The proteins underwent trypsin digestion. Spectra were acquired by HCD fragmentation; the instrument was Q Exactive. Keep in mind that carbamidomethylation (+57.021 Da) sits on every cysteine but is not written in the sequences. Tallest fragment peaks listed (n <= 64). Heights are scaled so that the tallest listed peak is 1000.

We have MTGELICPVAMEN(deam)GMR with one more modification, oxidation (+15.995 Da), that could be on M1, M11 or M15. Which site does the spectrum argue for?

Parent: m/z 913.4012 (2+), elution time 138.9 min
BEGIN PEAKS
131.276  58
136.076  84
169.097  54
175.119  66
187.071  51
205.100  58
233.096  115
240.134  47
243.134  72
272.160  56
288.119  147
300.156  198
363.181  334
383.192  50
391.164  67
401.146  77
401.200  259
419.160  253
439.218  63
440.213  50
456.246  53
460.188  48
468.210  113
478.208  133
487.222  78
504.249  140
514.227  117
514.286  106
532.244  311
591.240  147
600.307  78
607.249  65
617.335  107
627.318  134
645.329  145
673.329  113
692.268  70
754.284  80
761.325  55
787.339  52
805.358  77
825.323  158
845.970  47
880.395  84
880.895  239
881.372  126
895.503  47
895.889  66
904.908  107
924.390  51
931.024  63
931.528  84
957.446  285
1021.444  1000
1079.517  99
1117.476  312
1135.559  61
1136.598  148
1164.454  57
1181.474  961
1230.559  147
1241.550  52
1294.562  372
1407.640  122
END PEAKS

Modified at M11: MTGELICPVAM(ox)EN(deam)GMR. M11 accounts for y3 at 363.181, y4 at 478.208 and y5 at 607.249, which M15 cannot do. It is M11, and not M1, that fits y9 at 1021.444, y10 at 1181.474 and y11 at 1294.562.

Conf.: 99%
What each peak is: {"175.119": "y1", "187.071": "int. GE", "205.100": "a2", "233.096": "b2", "243.134": "int. EL", "288.119": "int. TGE", "300.156": "int. GEL", "363.181": "y3", "391.164": "a4", "401.146": "b4-H2O", "401.200": "int. TGEL", "419.160": "b4", "478.208": "y4", "504.249": "a5", "532.244": "b5", "591.240": "y10^2", "607.249": "y5", "617.335": "a6", "627.318": "b6-H2O", "645.329": "b6", "754.284": "y6", "761.325": "y7-CH4SO", "805.358": "b7", "825.323": "y7", "924.390": "y8", "957.446": "y9-CH4SO", "1021.444": "y9", "1117.476": "y10-CH4SO", "1164.454": "y10-NH3", "1181.474": "y10", "1230.559": "y11-CH4SO", "1294.562": "y11", "1407.640": "y12"}